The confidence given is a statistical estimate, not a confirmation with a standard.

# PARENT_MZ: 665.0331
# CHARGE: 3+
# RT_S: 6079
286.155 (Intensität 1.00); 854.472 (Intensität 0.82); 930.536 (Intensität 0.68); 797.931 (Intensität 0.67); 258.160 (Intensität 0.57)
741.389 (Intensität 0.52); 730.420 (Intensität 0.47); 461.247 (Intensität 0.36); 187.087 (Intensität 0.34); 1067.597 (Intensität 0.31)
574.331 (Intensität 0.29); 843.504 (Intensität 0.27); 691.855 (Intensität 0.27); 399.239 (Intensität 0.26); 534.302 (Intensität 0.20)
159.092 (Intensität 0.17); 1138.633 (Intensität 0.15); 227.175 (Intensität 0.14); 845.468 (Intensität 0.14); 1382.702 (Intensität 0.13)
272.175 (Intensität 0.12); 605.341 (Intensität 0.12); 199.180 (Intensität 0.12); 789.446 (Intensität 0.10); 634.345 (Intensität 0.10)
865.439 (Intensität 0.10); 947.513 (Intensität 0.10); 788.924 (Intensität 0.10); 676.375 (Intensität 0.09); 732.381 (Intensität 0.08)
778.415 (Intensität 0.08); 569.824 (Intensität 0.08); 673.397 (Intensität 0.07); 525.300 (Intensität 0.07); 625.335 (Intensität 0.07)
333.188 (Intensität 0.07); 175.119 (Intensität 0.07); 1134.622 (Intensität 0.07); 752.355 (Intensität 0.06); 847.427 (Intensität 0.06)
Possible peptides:
1. VWLLVDEAHSLGVLGATGR (prob. 99%)
Modified residues: none; Formula: C90H145N25O26; Calculated mass: 1992.0793 Da; Bonds covered: 16 of 18; Residues the ladder does not order: G15-A16, T17-G18
Peak identities:
immonium W	159.092
y1	175.119
internal LL-CO	199.180
internal LL	227.175
a2	258.160
b2	286.155
y3	333.188
b3	399.239
y5	461.247
y11-H2O(2+)	525.300
y11(2+)	534.302
y12(2+)	569.824
y6	574.331
y13-H2O(2+)	625.335
y13(2+)	634.345
y7	673.397
y14(2+)	691.855
y8	730.420
y15-H2O(2+)	732.381
y15(2+)	741.389
y16-H2O(2+)	788.924
y16(2+)	797.931
y9	843.504
y17-H2O(2+)	845.468
y17(2+)	854.472
y10	930.536
y18(2+)	947.513
y11	1067.597
y12	1138.633
y14	1382.702

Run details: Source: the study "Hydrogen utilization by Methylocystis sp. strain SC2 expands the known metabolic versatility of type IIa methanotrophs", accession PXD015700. The sample under study is from Methylocystis hydrogenophila. Sample details: strain: SC2; material: cells. Digest: trypsin. The spectra were recorded on Q Exactive.